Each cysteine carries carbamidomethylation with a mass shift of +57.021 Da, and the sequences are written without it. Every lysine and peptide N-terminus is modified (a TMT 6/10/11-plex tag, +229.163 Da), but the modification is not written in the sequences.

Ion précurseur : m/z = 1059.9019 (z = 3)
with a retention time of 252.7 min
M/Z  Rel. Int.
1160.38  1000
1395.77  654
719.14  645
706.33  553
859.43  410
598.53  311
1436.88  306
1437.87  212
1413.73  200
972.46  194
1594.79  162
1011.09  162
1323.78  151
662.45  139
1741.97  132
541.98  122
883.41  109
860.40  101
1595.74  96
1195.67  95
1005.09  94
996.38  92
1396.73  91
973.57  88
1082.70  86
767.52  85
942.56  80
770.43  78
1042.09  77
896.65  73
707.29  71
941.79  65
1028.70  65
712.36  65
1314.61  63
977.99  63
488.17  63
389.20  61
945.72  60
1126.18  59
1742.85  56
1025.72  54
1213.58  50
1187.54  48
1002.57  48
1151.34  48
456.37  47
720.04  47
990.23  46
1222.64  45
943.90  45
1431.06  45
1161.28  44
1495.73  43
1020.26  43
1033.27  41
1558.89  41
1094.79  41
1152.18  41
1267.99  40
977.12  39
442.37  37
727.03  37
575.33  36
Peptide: IIPTLEEGLQLPSPTATSQLPLESDAVE (very likely, 90%)
Mods: only the fixed ones | Chemical formula: C138[13C]4H234N31[15N]O49 | Theoretical neutral mass: 3176.6907 Da | Matched intensity: 56% | Backbone bonds with an ion: 12 of 27 | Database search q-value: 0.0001 | Residues whose order the peaks leave open: I1-I2, P3-L5, P12-A16, S18-Q19, P21-E28
Peak labels: b2 456.37, b8 2+ or y10-H2O 2+ 541.98, b9 2+ 598.53, b10 2+ 662.45, b11 2+ 719.14, b5 767.52, y15-H2O 2+ 770.43, y8 859.43, y8 M+1 860.40, b6 896.65, b16 2+ 945.72, y9 972.46, y9 M+1 973.57, b17 2+ 996.38, b7 1025.72, b8 1082.70, b19-H2O 2+ 1094.79, b20-H2O 2+ 1151.34, b20 2+ 1160.38, y11 1187.54, b9 1195.67, b10 1323.78, b11 1436.88, b11 M+1 1437.87, y17 1741.97, y17 M+1 1742.85

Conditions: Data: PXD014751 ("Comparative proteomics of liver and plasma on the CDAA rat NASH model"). The biological source of the sample is Rattus norvegicus. Sample details: strain: Han Wistar (RjHan:WI); time: 12 weeks on diet; diet: CDAA and CSAA animals mixed in one TMT plex. Protease: trypsin. The instrument was Orbitrap Fusion Lumos, and the fragmentation method was CID. Fragment m/z values are accurate only to about 0.5.